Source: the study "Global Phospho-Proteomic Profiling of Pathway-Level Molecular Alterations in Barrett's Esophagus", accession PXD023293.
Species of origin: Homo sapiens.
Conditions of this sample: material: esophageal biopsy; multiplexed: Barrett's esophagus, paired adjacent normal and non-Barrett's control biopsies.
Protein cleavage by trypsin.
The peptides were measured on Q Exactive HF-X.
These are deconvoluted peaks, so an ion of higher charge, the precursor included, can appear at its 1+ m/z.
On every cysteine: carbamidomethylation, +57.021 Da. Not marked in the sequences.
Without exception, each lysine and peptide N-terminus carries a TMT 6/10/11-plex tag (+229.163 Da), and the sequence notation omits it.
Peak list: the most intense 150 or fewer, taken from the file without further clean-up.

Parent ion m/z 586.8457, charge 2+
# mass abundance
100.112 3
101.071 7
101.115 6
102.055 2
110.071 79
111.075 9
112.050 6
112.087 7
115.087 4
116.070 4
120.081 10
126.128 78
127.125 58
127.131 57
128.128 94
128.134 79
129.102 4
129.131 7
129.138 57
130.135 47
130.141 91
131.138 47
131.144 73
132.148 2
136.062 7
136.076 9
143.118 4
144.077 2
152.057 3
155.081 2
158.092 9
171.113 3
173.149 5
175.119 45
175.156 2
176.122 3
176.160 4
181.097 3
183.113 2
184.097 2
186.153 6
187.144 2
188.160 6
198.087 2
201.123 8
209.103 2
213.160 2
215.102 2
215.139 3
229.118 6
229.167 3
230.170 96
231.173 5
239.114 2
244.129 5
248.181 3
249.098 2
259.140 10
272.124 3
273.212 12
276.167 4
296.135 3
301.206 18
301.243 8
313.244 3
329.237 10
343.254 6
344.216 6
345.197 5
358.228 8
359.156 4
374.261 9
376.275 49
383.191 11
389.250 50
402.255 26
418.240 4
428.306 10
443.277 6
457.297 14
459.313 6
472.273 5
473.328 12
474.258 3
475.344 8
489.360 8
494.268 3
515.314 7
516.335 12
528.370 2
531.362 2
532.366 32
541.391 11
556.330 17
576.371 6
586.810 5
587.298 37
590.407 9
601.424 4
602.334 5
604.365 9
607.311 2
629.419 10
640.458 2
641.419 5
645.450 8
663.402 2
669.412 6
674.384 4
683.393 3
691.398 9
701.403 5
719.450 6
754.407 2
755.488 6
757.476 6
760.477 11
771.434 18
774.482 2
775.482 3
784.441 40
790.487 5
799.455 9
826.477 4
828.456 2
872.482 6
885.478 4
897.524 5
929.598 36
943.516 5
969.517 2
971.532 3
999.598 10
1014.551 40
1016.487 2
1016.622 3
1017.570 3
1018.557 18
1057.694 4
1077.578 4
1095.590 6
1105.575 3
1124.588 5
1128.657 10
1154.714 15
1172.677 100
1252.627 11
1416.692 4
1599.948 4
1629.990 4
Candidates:
1. ATPGIDLTR (high)
Mods: only the fixed ones; Chemical formula: C48[13C]4H90N13[15N]O16; Calculated monoisotopic mass: 1171.6764 Da; Precursor mass error: +0.4 ppm; Matched intensity: 59%; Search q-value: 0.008; Organism: Homo sapiens; Precursor neutral mass: 1171.677 Da; Order taken from the database: none
Annotated peaks:
ion	m/z
y1	175.119
y2	276.167
y3	389.250
y6	674.384
y7	771.434
y8	872.482
b1	301.206
b2	402.255
b4	556.330
b5	669.412
b6	784.441
b7	897.524
y1-NH3	158.092
y2-NH3	259.140
y4-NH3++	244.129
y7-NH3	754.407
a1	273.212
a2	374.261
a5	641.419
precursor	1172.677
PGID internal	383.191
imm(R-NH3)	112.087
intact tag	230.170
reporter ion	126.128
reporter ion	127.125
reporter ion	127.131
reporter ion	128.128
reporter ion	128.134
reporter ion	129.131
reporter ion	129.138
reporter ion	130.135
reporter ion	130.141
reporter ion	131.138
reporter ion	131.144
reporter ion iso1	132.148
y1 iso1	176.122
intact tag iso1	231.173